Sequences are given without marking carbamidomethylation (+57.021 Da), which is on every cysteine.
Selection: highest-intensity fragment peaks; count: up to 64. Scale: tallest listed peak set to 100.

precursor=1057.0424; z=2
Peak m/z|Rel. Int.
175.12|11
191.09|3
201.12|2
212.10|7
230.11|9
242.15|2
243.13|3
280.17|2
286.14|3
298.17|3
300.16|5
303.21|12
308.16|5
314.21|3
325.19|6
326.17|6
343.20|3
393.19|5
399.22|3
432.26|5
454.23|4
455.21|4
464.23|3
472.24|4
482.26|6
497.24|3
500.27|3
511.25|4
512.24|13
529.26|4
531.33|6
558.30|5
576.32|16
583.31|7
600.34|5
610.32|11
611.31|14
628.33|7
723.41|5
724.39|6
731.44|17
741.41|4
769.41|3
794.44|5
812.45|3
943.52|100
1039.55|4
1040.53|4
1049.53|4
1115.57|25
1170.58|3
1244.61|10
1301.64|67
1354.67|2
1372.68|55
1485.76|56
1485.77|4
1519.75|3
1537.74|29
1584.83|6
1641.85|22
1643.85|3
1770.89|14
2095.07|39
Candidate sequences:
1. QTIEGVLAGEGDPDTVVEKR	99%
Molecular formula: C89H149N25O34 | Theoretical neutral mass: 2112.0699 Da | Protein: Aspartyl/glutamyl-tRNA(Asn/Gln) amidotransferase subunit B (gatB, A0ABY3YYM5) | Precursor neutral mass: 2112.070 Da | Residues the ladder does not order: Q1-T2, G11-D12, P13-D14, T15-V16
Annotated peaks: y1 = 175.12; y2 = 303.21; y3 = 432.26; y4 = 531.33; y6 = 731.44; y8 = 943.52; y10 = 1115.57; y11 = 1244.61; y12 = 1301.64; y13 = 1372.68; y14 = 1485.76; y15 = 1584.83; y16 = 1641.85; y17 = 1770.89; b2 = 230.11; b3 = 343.20; b4 = 472.24; b5 = 529.26; b6 = 628.33; b7 = 741.41; b8 = 812.45; y9-H2O = 1040.53; y13-H2O = 1354.67; b2-H2O = 212.10; b3-H2O = 325.19; b3-NH3 = 326.17; b4-H2O = 454.23; b4-NH3 = 455.21; b5-H2O = 511.25; b5-NH3 = 512.24; b6-H2O = 610.32; b6-NH3 = 611.31; b7-H2O = 723.41; b7-NH3 = 724.39; b8-H2O = 794.44; a6 = 600.34; TV internal = 201.12; LAG internal = 242.15; IE internal = 243.13; EGV internal = 286.14; IEG internal = 300.16; IEGV internal = 399.22

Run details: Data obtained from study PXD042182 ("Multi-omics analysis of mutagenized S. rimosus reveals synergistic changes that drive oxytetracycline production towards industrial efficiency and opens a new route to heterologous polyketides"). The sample analysed here came from Streptomyces rimosus subsp. rimosus. Glass-bead lysis in ammonium bicarbonate, trifluoroethanol, DTT/iodoacetamide, trypsin digestion, SepPak cleanup; nanoLC C18 67 min gradient on Q Exactive Plus, data-dependent top 10 HCD; MaxQuant label-free quantification. Sample conditions: material: cells. Digestion enzyme: trypsin. Fragment m/z values are singly charged equivalents where a charge could be assigned, and as recorded otherwise.